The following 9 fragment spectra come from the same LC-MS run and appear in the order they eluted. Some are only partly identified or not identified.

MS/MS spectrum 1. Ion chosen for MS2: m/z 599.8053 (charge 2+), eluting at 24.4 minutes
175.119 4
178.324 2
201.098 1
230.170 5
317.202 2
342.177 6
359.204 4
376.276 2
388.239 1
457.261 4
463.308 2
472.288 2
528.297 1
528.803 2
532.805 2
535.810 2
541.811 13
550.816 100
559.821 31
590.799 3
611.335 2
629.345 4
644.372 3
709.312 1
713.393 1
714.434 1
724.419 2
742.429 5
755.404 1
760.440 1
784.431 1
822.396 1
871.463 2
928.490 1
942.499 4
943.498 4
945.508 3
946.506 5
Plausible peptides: {"[TMT6plex]-SAS[Phospho]ATLPSR": "99%"}
Mods: a TMT 6/10/11-plex tag on the N-terminus and phosphorylation on S3 | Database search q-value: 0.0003
Labelled peaks:
175.119 → y1
230.170 → tag ion
317.202 → b1
342.177 → y3-NH3
359.204 → y3
388.239 → b2
457.261 → b3-H3PO4
472.288 → y4
528.297 → b4-H3PO4
550.816 → prec-H3PO4 2+
590.799 → prec-H2O 2+
629.345 → b5-H3PO4
644.372 → y6
709.312 → b5-H2O
713.393 → y7-H3PO4
742.429 → b6-H3PO4
784.431 → y8-H3PO4
822.396 → b6-H2O

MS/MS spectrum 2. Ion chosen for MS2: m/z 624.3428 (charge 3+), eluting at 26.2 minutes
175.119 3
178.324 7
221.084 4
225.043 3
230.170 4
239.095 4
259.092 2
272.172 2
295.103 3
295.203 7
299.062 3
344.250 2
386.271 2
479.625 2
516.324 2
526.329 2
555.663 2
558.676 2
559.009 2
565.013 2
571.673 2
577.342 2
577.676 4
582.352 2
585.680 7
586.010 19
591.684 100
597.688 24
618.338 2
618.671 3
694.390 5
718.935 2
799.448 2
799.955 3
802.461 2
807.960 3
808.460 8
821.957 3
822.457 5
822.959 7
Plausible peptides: {"[TMT6plex]-RAS[Phospho]SEIVTEGK[TMT6plex]R": "55%", "[TMT6plex]-RASS[Phospho]EIVTEGK[TMT6plex]R": "35%"}
The site of the modification is ambiguous.
Labelled peaks for the first candidate:
175.119 → y1
230.170 → tag ion
295.203 → y3 2+
386.271 → b1
516.324 → y7 2+
526.329 → b3-H3PO4
591.684 → prec-H3PO4 3+
618.338 → prec-H2O 3+
618.671 → prec-NH3 3+
694.390 → y11-H3PO4 2+
799.955 → b11-H3PO4 2+
802.461 → y5-NH3

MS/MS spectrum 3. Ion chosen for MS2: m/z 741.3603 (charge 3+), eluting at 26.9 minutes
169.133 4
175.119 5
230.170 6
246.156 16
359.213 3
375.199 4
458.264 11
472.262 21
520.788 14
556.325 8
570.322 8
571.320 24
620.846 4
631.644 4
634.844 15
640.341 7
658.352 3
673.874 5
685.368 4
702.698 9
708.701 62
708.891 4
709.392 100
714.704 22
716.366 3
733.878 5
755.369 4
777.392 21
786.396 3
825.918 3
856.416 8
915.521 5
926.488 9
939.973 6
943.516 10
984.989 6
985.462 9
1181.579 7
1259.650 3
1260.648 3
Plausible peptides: {"[TMT6plex]-NRVGTGEPVETDS[Phospho]PVEAR": "95%"}
Mods: a TMT 6/10/11-plex tag on the N-terminus and phosphorylation on S13 | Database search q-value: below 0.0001
Labelled peaks:
175.119 → y1
230.170 → tag ion
246.156 → y2
375.199 → y3
472.262 → b7 2+
520.788 → b8 2+
570.322 → b9 2+
571.320 → y5
634.844 → b10 2+
640.341 → y6-H3PO4
685.368 → b11 2+
708.701 → prec-H3PO4 3+
733.878 → b12-H2O 2+
755.369 → y7-H3PO4
777.392 → b13-H3PO4 2+
825.918 → b14-H3PO4 2+
856.416 → y8-H3PO4
915.521 → a7
926.488 → b7-NH3
939.973 → b16-H3PO4 2+
943.516 → b7
985.462 → y9-H3PO4
1181.579 → y11-H3PO4

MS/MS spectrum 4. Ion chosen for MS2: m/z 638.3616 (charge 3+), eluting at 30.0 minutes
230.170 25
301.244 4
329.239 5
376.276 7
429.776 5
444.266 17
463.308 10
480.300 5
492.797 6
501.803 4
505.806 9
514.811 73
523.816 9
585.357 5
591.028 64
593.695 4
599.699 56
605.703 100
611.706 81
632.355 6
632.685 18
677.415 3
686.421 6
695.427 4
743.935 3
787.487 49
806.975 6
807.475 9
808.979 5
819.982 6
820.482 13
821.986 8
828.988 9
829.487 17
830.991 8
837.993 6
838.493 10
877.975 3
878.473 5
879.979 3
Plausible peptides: {"[TMT6plex]-VDGK[TMT6plex]TS[Phospho]PVQSK[TMT6plex]": "98%"}
Mods: a TMT 6/10/11-plex tag on the N-terminus, a TMT 6/10/11-plex tag on K4, phosphorylation on S6 and a TMT 6/10/11-plex tag on K11 | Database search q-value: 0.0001
Labelled peaks:
230.170 → tag ion
301.244 → a1
329.239 → b1
376.276 → y1
429.776 → b4 2+
444.266 → b2
463.308 → y2
480.300 → b5 2+
514.811 → b6-H3PO4 2+
605.703 → prec-H3PO4 3+
632.355 → prec-H2O 3+
632.685 → prec-NH3 3+
686.421 → y9-H3PO4 2+
743.935 → y10-H3PO4 2+
787.487 → y5

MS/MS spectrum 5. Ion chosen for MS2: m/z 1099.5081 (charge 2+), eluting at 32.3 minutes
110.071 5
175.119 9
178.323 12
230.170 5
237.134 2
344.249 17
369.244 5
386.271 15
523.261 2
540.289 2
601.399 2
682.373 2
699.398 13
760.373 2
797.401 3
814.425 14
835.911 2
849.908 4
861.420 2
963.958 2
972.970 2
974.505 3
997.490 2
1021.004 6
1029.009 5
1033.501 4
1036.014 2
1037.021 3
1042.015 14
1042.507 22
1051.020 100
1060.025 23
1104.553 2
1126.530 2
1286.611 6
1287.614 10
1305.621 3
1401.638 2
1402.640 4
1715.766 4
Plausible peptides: {"[TMT6plex]-RPTDDGGS[Phospho]EITGYHVER": "99%"}
Mods: a TMT 6/10/11-plex tag on the N-terminus and phosphorylation on S8 | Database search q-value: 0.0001
Labelled peaks:
110.071 → imm. H
175.119 → y1
230.170 → tag ion
386.271 → b1
523.261 → y4-NH3
540.289 → y4
682.373 → b4-NH3
699.398 → b4
760.373 → y6
797.401 → b5-NH3
814.425 → b5
861.420 → y7
974.505 → y8
997.490 → b8-H3PO4
1126.530 → b9-H3PO4
1286.611 → y12-H3PO4
1401.638 → y13-H3PO4
1402.640 → y13-H3PO4 isotope

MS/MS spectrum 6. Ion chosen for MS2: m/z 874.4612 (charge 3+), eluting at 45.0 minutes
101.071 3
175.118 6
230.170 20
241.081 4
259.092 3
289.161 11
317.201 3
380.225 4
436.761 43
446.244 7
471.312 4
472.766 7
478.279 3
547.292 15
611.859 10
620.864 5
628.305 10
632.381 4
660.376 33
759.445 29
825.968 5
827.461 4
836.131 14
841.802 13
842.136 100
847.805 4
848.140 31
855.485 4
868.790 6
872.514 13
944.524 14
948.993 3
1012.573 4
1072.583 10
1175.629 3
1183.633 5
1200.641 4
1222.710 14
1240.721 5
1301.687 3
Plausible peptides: {"[TMT6plex]-SETLVNAQQTPLGT[Phospho]PK[TMT6plex]ENR": "99%"}
Mods: a TMT 6/10/11-plex tag on the N-terminus, phosphorylation on T14 and a TMT 6/10/11-plex tag on K16 | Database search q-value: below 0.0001
Labelled peaks:
101.071 → imm. Q
175.118 → y1
230.170 → tag ion
289.161 → y2
317.201 → b1
436.761 → y5 2+
446.244 → b2
478.279 → y6-H3PO4 2+
547.292 → b3
611.859 → y9-H3PO4 2+
632.381 → a4
660.376 → b4
759.445 → b5
841.802 → prec-H3PO4 3+
855.485 → b6-H2O
868.790 → prec-NH3 3+
872.514 → y5
944.524 → b7
1012.573 → y7-H3PO4
1072.583 → b8
1200.641 → b9
1222.710 → y9-H3PO4
1301.687 → b10

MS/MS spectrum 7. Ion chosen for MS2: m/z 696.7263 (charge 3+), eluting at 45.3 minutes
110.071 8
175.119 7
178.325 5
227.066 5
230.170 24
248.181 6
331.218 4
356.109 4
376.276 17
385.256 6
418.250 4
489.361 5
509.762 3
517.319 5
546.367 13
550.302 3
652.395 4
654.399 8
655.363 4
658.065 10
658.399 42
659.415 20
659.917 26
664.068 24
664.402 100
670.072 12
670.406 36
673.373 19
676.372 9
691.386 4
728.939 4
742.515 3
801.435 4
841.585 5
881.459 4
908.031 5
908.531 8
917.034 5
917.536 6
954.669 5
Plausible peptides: {"[TMT6plex]-TSVSS[Phospho]PEHLVK[TMT6plex]PLR": "85%", "[TMT6plex]-TSVS[Phospho]SPEHLVK[TMT6plex]PLR": "15%"}
The site of the modification is ambiguous.
Mods: a TMT 6/10/11-plex tag on the N-terminus, phosphorylation on S5 and a TMT 6/10/11-plex tag on K11 | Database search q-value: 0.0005
Labelled peaks for the first candidate:
110.071 → imm. H
175.119 → y1
230.170 → tag ion
331.218 → b1
385.256 → y3
418.250 → b2
517.319 → b3
546.367 → y7 2+
659.415 → y9 2+
659.917 → y9 2+ isotope
664.068 → prec-H3PO4 3+
673.373 → b5-H3PO4
742.515 → y4
841.585 → y5
954.669 → y6

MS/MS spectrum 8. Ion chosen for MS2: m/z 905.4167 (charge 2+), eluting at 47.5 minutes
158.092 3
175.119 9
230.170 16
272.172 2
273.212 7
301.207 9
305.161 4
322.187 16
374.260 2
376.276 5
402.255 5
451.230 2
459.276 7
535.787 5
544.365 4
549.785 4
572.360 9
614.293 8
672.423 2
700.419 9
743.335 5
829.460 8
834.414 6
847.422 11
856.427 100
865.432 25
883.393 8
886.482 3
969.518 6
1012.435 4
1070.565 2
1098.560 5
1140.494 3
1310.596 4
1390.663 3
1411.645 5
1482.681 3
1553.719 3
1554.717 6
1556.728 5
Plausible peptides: {"[TMT6plex]-ATGLQEGT[Phospho]EYEFR": "99%"}
Mods: a TMT 6/10/11-plex tag on the N-terminus and phosphorylation on T8
Labelled peaks:
158.092 → y1-NH3
175.119 → y1
230.170 → tag ion
273.212 → a1
301.207 → b1
305.161 → y2-NH3
322.187 → y2
374.260 → a2
402.255 → b2
451.230 → y3
459.276 → b3
544.365 → a4
572.360 → b4
614.293 → y4
672.423 → a5
700.419 → b5
743.335 → y5
829.460 → b6
856.427 → prec-H3PO4 2+
883.393 → y7-H3PO4
886.482 → b7
969.518 → b8-H3PO4
1012.435 → y8-H3PO4
1098.560 → b9-H3PO4
1140.494 → y9-H3PO4
1310.596 → y11-H3PO4
1390.663 → b11-H3PO4
1411.645 → y12-H3PO4

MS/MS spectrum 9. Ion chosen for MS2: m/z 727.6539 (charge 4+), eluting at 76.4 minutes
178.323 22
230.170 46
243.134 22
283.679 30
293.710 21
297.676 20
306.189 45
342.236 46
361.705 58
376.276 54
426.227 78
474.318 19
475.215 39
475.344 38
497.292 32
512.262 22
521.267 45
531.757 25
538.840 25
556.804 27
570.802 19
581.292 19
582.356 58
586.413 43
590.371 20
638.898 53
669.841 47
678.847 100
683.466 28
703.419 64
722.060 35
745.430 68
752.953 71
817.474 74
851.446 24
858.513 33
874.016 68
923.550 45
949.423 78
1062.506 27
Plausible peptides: {"[TMT6plex]-TPS[Phospho]PQEIVLEVELSEK[TMT6plex]DVK[TMT6plex]": "70%", "[TMT6plex]-T[Phospho]PSPQEIVLEVELSEK[TMT6plex]DVK[TMT6plex]": "30%"}
The site of the modification is ambiguous.
Labelled peaks for the first candidate:
230.170 → tag ion
243.134 → int EI
376.276 → y1
474.318 → y4 2+
475.344 → y2
497.292 → b3-H3PO4
538.840 → y5 2+
582.356 → y6 2+
590.371 → y3
638.898 → y7 2+
703.419 → y8 2+
752.953 → y9 2+
817.474 → y10 2+
851.446 → b6-H3PO4
874.016 → y11 2+
923.550 → y12 2+
949.423 → b6
1062.506 → b7

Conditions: This sample is of Mus musculus origin. Sample conditions: strain: C57BL/6J; material: quadriceps muscle; extract: TiO2 phosphopeptide enrichment (acetyl-lysine flow-through); sex: male; mixed groups: young, aged, aged + Corylin, pooled reference. Digestion of the proteins employed trypsin. Run on Orbitrap Fusion Lumos.